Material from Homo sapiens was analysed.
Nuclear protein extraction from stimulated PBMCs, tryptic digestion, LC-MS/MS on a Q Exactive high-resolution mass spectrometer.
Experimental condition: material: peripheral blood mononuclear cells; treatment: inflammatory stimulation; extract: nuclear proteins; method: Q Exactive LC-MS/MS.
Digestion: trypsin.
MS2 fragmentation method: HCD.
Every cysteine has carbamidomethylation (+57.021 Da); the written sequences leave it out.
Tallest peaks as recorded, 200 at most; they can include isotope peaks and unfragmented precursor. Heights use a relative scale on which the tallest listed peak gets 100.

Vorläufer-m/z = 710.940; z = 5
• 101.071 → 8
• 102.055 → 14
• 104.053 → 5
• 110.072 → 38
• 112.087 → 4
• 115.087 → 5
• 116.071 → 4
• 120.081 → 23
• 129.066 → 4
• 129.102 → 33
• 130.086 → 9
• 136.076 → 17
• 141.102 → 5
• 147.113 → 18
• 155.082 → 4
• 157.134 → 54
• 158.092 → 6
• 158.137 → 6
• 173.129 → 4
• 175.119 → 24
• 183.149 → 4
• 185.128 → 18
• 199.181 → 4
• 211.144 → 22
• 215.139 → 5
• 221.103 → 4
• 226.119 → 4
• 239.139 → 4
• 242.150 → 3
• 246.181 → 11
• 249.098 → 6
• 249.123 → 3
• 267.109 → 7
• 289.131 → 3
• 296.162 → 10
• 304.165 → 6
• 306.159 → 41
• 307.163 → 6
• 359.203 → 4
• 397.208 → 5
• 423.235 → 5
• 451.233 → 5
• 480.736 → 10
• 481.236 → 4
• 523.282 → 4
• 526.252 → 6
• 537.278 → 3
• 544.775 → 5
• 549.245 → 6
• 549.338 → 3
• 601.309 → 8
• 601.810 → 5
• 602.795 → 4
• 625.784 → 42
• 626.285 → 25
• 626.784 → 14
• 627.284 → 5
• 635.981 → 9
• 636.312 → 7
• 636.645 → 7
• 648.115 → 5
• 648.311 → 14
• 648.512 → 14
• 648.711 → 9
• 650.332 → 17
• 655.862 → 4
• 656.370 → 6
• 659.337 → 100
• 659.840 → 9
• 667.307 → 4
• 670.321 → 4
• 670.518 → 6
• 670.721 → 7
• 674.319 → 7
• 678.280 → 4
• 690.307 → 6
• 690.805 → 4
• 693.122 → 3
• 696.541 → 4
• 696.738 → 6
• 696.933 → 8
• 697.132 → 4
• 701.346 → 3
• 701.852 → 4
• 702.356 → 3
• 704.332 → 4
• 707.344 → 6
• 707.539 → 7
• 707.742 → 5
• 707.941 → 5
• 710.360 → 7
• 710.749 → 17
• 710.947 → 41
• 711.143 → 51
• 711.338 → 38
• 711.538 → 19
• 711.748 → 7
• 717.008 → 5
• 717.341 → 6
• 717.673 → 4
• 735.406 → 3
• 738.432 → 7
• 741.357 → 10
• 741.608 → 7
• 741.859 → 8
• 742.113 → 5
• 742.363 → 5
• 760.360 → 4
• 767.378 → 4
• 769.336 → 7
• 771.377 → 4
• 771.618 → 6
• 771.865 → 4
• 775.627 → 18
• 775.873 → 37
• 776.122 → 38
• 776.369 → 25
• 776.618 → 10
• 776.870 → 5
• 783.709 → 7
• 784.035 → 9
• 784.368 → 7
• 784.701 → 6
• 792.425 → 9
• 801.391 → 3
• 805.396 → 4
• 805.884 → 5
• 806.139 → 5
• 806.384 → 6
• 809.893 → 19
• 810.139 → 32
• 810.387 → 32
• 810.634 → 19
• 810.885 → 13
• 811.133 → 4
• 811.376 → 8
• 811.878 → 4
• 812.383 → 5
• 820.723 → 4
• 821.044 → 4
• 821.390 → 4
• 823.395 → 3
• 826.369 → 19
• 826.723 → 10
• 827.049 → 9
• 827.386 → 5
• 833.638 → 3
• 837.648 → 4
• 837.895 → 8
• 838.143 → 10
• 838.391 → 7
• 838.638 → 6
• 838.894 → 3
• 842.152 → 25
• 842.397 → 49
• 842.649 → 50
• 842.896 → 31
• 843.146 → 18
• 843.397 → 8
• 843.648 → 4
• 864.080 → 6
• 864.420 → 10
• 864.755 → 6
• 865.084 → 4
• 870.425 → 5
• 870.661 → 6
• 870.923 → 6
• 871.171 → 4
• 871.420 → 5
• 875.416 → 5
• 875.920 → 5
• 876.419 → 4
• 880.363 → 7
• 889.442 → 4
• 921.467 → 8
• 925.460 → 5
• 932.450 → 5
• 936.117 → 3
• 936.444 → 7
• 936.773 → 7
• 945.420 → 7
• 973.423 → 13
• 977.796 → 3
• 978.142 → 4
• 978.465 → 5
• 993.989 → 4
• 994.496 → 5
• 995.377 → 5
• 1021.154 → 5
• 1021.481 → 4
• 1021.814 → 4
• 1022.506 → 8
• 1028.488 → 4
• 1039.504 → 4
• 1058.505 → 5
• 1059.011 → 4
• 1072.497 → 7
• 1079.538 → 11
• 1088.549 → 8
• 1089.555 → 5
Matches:
- ALEHHRSEIQAEQ(deam)DRKIEEVRDAMENEMR - 70%
- ALEHHRSEIQAEQDRKIEEVRDAMENEMR selected as M+1 - 15%
- ALEHHRSEIQ(deam)AEQDRKIEEVRDAMENEMR - 10%
Measured neutral mass: 3549.664 Da
Peak assignments for the leading candidate: y_1+ 175.119, y_2+ 306.159, y_4+ 549.245, y_7+ 880.363, y_10++ 625.784, y_11++ 690.307, y_13++ 811.376, y_14++ 875.416, y_15+++ 635.981, y_16+++ 674.319, y_20+++ 826.723, y_23+++ 936.444, y_26^5 648.311, y_28^5 696.738, b_2+ 185.128, b_4+ 451.233, b_4++ 226.119, b_8++ 480.736, b_9++ 537.278, b_10++ 601.309, b_12++ 701.346, b_26+++ 1039.504, y_1-NH3+ 158.092, y_2-NH3+ 289.131, b_3-H2O+ 296.162, a_2+ 157.134, a_4+ 423.235, p-H2O^5 707.344, p-NH3^5 707.539, imm. Q 101.071, imm. E 102.055, imm. M 104.053, imm. H 110.072, imm. R-NH3 112.087, a_2+ isotope 158.137, y_2+ isotope 307.163, b_8++ isotope 481.236, b_10++ isotope 601.810, y_10++ isotope 626.285, y_10++ 2nd isotope 626.784, y_10++ 3rd isotope 627.284, y_15+++ isotope 636.312, y_15+++ 2nd isotope 636.645, y_26^5 isotope 648.512, y_26^5 2nd isotope 648.711, y_11++ isotope 690.805, y_28^5 isotope 696.933, y_28^5 2nd isotope 697.132, b_12++ isotope 701.852, b_12++ 2nd isotope 702.356, p-NH3^5 isotope 707.742, p-NH3^5 2nd isotope 707.941, y_13++ isotope 811.878, y_13++ 2nd isotope 812.383, y_14++ isotope 875.920, y_14++ 2nd isotope 876.419, y_23+++ isotope 936.773